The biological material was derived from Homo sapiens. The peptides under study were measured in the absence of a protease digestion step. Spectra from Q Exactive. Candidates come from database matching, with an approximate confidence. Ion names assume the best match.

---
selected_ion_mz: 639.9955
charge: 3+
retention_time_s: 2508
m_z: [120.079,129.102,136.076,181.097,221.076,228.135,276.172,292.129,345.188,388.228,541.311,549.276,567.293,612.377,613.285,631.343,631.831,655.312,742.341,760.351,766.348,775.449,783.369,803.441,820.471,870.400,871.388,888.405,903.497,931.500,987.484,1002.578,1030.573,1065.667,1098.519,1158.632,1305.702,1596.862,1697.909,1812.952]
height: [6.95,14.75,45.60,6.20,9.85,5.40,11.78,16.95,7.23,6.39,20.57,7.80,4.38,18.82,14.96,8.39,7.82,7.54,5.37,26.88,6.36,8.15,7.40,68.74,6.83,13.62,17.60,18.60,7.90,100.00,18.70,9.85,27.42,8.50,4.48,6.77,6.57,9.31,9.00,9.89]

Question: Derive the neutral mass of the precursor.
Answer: 1916.965 Da, the result of (m/z minus 1.00728) times 3.

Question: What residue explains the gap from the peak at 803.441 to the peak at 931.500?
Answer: Peak-to-peak difference 128.059; matches glutamine (Q), residue mass 128.059.

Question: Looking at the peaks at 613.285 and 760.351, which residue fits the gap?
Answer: The gap is 147.066, which matches phenylalanine (F), residue mass 147.068.

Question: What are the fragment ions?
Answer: y2 (221.076); y5 (613.285); y6 (760.351); y7 (888.405); y8 (987.484); b3 (345.188); b5 (541.311); b7 (803.441); b8 (931.500); b9 (1030.573); b10 (1158.632); b11 (1305.702); b13 (1596.862); b14 (1697.909); b15 (1812.952); y6-18 (742.341); y7-18 (870.400); y7-17 (871.388); y9-17 (1098.519); y9-18^2 (549.276); a7 (775.449); a9 (1002.578); internal-QV (228.135); internal-FK (276.172); internal-YQ (292.129); internal-QFKY (567.293); imm(F) (120.079); imm(Y) (136.076)

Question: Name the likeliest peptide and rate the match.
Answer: STRPVVYQVQFKYTDS
Chance of being right: 99%

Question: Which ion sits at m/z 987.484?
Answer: The ion observed at m/z 987.484 is y8. It represents the last 8 residues (VQFKYTDS), charge 1+.

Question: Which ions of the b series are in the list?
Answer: b3, b5, b7, b8, b9, b10, b11, b13, b14 and b15.

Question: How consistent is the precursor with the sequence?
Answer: The error is +0.8 ppm, given a calculated m/z of 639.9950.